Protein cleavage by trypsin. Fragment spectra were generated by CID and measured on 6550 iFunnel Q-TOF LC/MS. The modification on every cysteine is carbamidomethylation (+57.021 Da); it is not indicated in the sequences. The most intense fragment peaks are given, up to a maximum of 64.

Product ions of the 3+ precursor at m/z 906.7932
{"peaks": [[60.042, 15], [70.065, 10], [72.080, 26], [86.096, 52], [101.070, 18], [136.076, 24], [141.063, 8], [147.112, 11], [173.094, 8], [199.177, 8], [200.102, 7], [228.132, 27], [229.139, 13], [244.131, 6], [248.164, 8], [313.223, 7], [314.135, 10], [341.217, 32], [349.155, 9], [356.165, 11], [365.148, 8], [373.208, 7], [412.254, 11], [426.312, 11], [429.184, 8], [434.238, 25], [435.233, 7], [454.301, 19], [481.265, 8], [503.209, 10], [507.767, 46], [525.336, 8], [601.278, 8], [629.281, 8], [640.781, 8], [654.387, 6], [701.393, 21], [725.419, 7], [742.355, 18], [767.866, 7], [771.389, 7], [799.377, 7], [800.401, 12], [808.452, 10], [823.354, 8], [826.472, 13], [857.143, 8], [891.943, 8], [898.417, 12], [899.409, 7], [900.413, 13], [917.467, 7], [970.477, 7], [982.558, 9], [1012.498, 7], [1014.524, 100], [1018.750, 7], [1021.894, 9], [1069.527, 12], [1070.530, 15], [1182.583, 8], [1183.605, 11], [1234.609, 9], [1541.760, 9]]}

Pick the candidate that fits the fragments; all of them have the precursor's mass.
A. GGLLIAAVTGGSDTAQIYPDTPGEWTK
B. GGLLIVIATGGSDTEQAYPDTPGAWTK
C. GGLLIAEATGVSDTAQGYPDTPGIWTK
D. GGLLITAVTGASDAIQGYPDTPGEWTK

C, that is, GGLLIAEATGVSDTAQGYPDTPGIWTK. b and y ion matches: 7 for A, 6 for B, 18 for C and 6 for D.

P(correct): 0.99
What each peak is: 70.065 (imm. P), 72.080 (imm. V), 86.096 (imm. L/I), 101.070 (imm. Q), 136.076 (imm. Y), 147.112 (y1+), 200.102 (internal AQ), 228.132 (b3+), 248.164 (y2+), 313.223 (a4+), 314.135 (internal PDT), 341.217 (b4+), 434.238 (y3+), 454.301 (b5+), 507.767 (y9++), 525.336 (b6+), 654.387 (b7+), 701.393 (y6+), 725.419 (b8+), 767.866 (y14++), 808.452 (b9-H2O+), 826.472 (b9+), 917.467 (y8+), 982.558 (b11+), 1014.524 (y9+), 1234.609 (y11+), 1541.760 (b17+)